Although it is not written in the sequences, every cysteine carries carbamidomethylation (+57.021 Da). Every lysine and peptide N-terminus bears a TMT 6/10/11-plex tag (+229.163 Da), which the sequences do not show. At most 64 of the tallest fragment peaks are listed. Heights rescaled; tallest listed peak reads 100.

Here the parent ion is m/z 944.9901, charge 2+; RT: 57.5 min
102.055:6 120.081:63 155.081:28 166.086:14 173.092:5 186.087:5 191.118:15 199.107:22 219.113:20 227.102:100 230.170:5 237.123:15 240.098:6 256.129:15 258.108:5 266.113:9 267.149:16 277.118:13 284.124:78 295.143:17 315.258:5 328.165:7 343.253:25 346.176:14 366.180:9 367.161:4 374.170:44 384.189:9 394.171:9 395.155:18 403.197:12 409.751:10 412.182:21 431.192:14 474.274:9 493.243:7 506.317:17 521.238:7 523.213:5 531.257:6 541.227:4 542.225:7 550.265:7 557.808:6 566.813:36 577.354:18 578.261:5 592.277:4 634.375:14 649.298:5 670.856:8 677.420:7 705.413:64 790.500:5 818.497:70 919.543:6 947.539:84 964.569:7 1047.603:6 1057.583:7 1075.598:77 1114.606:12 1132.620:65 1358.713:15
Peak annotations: [(166.086, "y1 +F"), (237.123, "y2 +A"), (384.189, "y3 +F"), (531.257, "y4 +F"), (343.253, "b1 +I"), (506.317, "b2 +Y"), (577.354, "b3 +A"), (634.375, "b4 +G"), (705.413, "b5 +A"), (818.497, "b6 +L"), (947.539, "b7 +E"), (1075.598, "b8 +Q"), (1132.620, "b9 +G"), (1358.713, "b11 +PE"), (219.113, "y2-H2O"), (366.180, "y3-H2O"), (1057.583, "b8-H2O"), (1114.606, "b9-H2O"), (315.258, "a1"), (677.420, "a5"), (790.500, "a6"), (919.543, "a7"), (1047.603, "a8"), (155.081, "GP internal"), (186.087, "QG internal"), (199.107, "PE-CO internal"), (227.102, "PE internal"), (240.098, "EQ-H2O internal"), (258.108, "EQ internal"), (266.113, "GPE-H2O internal"), (267.149, "FF-CO internal"), (277.118, "EF internal"), (284.124, "GPE internal"), (295.143, "FF internal"), (374.170, "PEF internal"), (412.182, "EQGP internal"), (431.192, "GPEF internal"), (521.238, "PEFF internal"), (592.277, "PEFFA internal"), (102.055, "imm E"), (120.081, "imm F"), (230.170, "cleaved tag")]
Best candidate: IYAGALEQGPEFFAF
Assignment confidence: very high
Other candidates: none
Modifications: only the fixed ones | Precursor mass error: +2.5 ppm | Bond coverage: 13 of 14 | Source protein: Protein HflC (hflC, A0A6P1ZMA4) | Protein positions: 237-251 | Stretches of unproven order: P10-E11

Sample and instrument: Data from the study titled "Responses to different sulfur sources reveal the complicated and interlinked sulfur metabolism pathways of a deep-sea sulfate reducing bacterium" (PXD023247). Sample species: Oceanidesulfovibrio marinus. Recorded for this sample: run type: fraction series; strain: CS1; material: cells. Digestion of the proteins employed trypsin. Instrument = Q Exactive Plus; fragmentation = HCD.